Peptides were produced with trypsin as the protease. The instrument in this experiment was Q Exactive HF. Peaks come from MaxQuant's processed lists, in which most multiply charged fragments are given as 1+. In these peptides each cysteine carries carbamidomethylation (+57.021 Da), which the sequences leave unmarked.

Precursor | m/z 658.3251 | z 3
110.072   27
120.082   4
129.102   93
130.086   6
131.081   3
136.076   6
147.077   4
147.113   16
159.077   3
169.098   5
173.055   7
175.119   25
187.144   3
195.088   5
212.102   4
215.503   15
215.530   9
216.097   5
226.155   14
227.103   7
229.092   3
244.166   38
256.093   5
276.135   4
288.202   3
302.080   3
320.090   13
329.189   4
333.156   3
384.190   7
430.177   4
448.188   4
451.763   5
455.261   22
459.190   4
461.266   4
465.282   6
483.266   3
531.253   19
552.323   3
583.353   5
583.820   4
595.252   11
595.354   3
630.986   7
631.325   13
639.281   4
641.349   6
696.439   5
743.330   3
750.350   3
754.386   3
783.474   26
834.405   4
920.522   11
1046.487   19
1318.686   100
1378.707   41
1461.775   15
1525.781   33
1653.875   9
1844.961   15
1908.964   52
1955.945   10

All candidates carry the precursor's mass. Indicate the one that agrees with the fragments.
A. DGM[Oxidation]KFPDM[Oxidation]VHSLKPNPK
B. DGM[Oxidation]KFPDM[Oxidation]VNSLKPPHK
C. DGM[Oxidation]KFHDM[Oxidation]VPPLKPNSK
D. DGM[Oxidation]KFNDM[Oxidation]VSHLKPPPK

A, DGM[Oxidation]KFPDM[Oxidation]VHSLKPNPK.

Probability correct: 0.99
Ion assignments: 110.072 immonium H, 120.082 immonium F, 129.102 y1-H2O, 130.086 y1-NH3, 147.113 y1, 173.055 b2, 226.155 y2-H2O, 244.166 y2, 256.093 b3-CH4SO, 302.080 b3-H2O, 320.090 b3, 333.156 internal GM[Oxidation]K, 384.190 b4-CH4SO, 430.177 b4-H2O, 448.188 b4, 451.763 y8-H2O(2+), 455.261 y4, 459.190 internal PDM[Oxidation]V, 531.253 b5-CH4SO, 583.353 y5, 583.820 y10(2+), 595.252 b5, 696.439 y6, 743.330 b7-CH4SO, 754.386 y13-H2O(2+), 783.474 y7, 920.522 y8, 1378.707 y12, 1461.775 y13-CH4SO, 1525.781 y13, 1653.875 y14